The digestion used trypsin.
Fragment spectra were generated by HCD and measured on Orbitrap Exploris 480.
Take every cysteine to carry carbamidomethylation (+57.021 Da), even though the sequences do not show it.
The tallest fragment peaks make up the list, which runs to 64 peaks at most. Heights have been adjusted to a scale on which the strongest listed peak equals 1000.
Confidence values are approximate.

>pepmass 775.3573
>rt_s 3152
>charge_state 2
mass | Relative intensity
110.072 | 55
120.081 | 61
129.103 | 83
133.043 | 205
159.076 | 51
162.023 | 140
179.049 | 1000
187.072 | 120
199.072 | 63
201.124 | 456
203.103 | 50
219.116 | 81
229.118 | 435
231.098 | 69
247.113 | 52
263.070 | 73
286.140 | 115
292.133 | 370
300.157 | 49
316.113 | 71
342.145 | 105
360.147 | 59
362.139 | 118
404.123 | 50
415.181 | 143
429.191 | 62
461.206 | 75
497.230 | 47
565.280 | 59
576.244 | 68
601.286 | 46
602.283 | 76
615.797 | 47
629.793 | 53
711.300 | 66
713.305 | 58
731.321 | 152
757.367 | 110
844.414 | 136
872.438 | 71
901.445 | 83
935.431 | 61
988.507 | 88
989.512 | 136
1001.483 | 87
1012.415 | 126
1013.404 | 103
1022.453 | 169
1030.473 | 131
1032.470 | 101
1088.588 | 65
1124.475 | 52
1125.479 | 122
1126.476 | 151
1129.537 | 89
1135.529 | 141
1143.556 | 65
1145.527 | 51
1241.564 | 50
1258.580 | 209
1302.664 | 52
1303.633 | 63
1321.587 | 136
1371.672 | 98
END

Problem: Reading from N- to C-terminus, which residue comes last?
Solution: C, that is, cysteine.

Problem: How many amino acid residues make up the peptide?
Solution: Residues: 13.

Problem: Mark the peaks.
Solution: 179.05 = y1, 201.12 = a2, 229.12 = b2, 292.13 = y2, 1258.58 = b11, 133.04 = imm C(cam), 1022.45 = y8, 415.18 = b4, 1135.53 = y9, 1321.59 = y11, 187.07 = internal EG, 286.14 = b3, 1371.67 = b12, 1129.54 = b10, 1001.48 = b9, 872.44 = b8, 316.11 = internal EGE, 565.28 = b10++, 629.79 = b11++, 159.08 = internal EG-CO, 1241.56 = b11-NH3, 300.16 = internal GEL

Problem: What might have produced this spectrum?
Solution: VEGELSKEEQELC
How sure: 0.99

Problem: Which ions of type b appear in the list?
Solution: b2, b3, b4, b8, b9, b10, b11 and b12.

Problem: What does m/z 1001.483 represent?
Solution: That's b9 at m/z 1001.483, in other words the first 9 residues (VEGELSKEE), charge 1+.